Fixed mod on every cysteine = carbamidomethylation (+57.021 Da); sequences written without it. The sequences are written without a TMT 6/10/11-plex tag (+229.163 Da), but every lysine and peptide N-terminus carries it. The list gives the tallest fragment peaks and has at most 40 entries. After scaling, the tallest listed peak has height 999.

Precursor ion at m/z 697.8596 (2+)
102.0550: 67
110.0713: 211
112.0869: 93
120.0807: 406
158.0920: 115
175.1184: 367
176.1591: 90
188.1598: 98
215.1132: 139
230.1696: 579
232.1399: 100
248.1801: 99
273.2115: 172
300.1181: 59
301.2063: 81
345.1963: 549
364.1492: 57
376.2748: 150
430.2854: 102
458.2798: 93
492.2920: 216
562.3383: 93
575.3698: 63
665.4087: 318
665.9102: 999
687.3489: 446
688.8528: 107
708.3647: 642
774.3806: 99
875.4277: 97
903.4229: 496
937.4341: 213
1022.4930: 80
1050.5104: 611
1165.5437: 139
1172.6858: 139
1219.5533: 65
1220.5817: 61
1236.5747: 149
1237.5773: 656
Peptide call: DIGGDSEFIGR 0.99
PTMs: only the fixed ones
Calculated mass: 1393.7040 Da
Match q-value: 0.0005
Protein: C2 domain-containing protein (NEMVEDRAFT_v1g86315, A7RLZ1)
Taxon: Nematostella vectensis
Residues the ladder does not order: G3-D5, F8-I9
Assignments: immonium E at 102.0550, immonium R-NH3 at 112.0869, immonium F at 120.0807, y1-NH3 at 158.0920, y1 at 175.1184, y2-NH3 at 215.1132, whole tag at 230.1696, y2 at 232.1399, b1 at 345.1963, internal-SEF at 364.1492, a2 at 430.2854, b2 at 458.2798, y4 at 492.2920, b5 at 687.3489, prec-H2O++ at 688.8528, y6 at 708.3647, b6 at 774.3806, a7 at 875.4277, b7 at 903.4229, y9 at 937.4341

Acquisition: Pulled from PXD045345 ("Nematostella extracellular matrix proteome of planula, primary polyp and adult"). Organism of origin: Nematostella vectensis. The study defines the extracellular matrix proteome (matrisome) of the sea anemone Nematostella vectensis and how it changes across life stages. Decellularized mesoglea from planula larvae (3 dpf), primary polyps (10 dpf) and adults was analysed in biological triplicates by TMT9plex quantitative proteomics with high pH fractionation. Sample details: material: decellularized mesoglea (extracellular matrix). Digestion enzyme: trypsin. MS/MS acquired on Q Exactive.